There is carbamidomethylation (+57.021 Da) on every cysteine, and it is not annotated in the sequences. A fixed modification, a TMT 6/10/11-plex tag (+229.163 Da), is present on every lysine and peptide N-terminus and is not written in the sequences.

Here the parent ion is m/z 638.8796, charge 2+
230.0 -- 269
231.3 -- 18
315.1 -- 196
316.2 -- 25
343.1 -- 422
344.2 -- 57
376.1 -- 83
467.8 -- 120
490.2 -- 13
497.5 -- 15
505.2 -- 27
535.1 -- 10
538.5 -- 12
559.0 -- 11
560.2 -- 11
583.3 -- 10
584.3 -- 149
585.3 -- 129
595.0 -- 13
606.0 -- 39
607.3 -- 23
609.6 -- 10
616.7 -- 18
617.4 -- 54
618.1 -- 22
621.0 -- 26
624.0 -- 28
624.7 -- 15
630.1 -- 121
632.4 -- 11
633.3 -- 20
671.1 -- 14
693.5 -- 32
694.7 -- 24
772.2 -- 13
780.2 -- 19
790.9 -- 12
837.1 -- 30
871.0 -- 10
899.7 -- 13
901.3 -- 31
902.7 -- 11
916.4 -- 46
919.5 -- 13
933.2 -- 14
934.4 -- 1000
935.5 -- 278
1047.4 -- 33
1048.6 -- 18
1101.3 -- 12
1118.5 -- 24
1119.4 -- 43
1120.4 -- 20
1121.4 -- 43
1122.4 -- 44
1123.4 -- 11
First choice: LPGSSTEK - near certain
Elemental formula: C50[13C]8H99N11[15N]2O18
Calculated mass: 1275.7440 Da
Cleavages seen: 6 of 7
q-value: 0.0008
Protein: Nesprin-1 (Syne1, Q6ZWR6)
Observed mass: 1275.745 Da
Residues the ladder does not order: G3-S4
What each peak is: a1 315.1, b1 343.1, y1 376.1, y7 2+ 467.8, y2 505.2, b4 584.3, y3 606.0, p-H2O 2+ 630.1, y6 837.1, b7 901.3, y7-H2O 916.4, y7 934.4, y7 13C 935.5

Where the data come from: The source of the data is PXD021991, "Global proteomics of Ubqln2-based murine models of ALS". The study covers Homo sapiens and Mus musculus. The sample: material: hippocampus; tmt channels: Ubqln2 knockout and wild type littermates mixed; method: TMT10-plex SPS-MS3, Orbitrap Fusion; fraction: 10. Digestion protease: trypsin. Spectra were acquired by CID fragmentation. Fragments were measured at unit resolution, so match them within 0.5 m/z.